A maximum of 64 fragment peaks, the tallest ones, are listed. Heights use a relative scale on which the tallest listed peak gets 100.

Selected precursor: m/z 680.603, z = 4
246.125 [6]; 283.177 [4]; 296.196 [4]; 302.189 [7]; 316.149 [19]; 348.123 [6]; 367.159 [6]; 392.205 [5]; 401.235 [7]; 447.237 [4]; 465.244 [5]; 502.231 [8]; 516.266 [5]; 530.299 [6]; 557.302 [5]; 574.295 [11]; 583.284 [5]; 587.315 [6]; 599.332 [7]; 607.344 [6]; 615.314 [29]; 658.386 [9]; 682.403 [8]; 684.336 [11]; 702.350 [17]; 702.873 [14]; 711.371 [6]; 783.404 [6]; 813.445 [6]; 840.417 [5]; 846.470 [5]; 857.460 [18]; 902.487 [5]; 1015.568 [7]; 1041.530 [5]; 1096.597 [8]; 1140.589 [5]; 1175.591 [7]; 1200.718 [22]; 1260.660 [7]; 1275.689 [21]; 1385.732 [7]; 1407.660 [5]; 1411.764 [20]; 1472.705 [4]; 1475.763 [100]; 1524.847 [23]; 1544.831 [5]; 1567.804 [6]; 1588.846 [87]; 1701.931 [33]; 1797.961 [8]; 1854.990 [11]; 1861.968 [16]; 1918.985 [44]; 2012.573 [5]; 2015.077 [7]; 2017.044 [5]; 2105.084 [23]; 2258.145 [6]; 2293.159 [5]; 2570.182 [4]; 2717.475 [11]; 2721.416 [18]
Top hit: SIDIWSVGC[Carbamidomethyl]ILAEM[Oxidation]LSNRPIFPGK
Est. probability: 99%
Modifications: carbamidomethylation on C9 and oxidation on M14; Molecular formula: C122H195N31O35S2; Calculated monoisotopic mass: 2718.3873 Da; Intensity explained: 65%; Bonds covered: 13 of 23; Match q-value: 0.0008; Residues the ladder does not order: S1-I2, I4-W5, M14-L15, S16-R18, P19-K24
Peak annotations:
283.18 → y3-H2O+
316.15 → b3+
348.12 → int AEM[Oxidation]
502.23 → int DIWS
587.32 → a5+
615.31 → b5+
658.39 → y6+
684.34 → b6-H2O+
702.35 → b6+
702.87 → y12++
783.40 → b7-H2O+
840.42 → y22+++
1015.57 → y9+
1275.69 → y11+
1411.76 → y13-CH4SO+
1475.76 → y13+
1524.85 → y14-CH4SO+
1588.85 → y14+
1701.93 → y15+
1797.96 → y16-CH4SO+
1854.99 → y17-CH4SO+
1861.97 → y16+
1918.99 → y17+
2105.08 → y19+

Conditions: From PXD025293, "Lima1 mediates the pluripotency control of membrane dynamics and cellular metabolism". Material from Mus musculus was analysed. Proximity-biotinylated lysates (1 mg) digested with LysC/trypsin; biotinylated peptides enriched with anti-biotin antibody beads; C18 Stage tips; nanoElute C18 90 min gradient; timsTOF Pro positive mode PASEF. Digest: trypsin. The peptides were measured on timsTOF Pro. Multiply charged fragments may be listed at their singly charged m/z, since the data were charge-deconvoluted.